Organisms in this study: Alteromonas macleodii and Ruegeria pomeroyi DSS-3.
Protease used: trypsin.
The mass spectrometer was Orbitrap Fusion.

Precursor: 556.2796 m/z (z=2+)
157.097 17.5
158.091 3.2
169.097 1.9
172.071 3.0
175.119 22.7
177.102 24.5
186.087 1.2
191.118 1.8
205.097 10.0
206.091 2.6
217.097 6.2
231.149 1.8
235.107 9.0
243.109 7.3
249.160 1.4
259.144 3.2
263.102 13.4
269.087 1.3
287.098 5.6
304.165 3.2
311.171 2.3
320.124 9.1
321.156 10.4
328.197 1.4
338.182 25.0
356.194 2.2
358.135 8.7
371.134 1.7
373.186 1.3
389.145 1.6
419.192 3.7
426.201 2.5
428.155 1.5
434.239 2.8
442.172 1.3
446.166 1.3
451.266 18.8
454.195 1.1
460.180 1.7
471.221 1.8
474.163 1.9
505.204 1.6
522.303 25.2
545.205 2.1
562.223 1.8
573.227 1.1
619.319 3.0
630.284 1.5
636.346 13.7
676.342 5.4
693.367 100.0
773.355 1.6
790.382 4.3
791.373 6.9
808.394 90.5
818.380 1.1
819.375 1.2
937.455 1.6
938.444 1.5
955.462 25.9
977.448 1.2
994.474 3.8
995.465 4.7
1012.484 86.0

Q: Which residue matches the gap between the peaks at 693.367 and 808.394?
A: Taking the difference yields 115.027, in agreement with aspartate (D), residue mass 115.027.

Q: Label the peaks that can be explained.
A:
175.119	y1 +R
338.182	y2 +Y
451.266	y3 +I
522.303	y4 +A
636.346	y5 +N
693.367	y6 +G
808.394	y7 +D
955.462	y8 +F
1012.484	y9 +G
157.097	b2 +VG
304.165	b3 +F
419.192	b4 +D
158.091	y1-NH3
321.156	y2-NH3
434.239	y3-NH3
619.319	y5-NH3
676.342	y6-NH3
790.382	y7-H2O
791.373	y7-NH3
938.444	y8-NH3
994.474	y9-H2O
995.465	y9-NH3
573.227	b6-NH3
172.071	GN internal
177.102	GF-CO internal
186.087	NA internal
205.097	GF internal
235.107	FD-CO internal
243.109	GNA internal
263.102	FD internal
287.098	DGN internal
320.124	GFD internal
356.194	GNAI internal
358.135	DGNA internal

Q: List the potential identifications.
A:
1) VGFDGNAIYR, secure, 99%

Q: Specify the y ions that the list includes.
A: y1, y2, y3, y4, y5, y6, y7, y8 and y9.

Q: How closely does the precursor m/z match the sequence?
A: From the calculated m/z, 556.2802, an error of -1.0 ppm follows.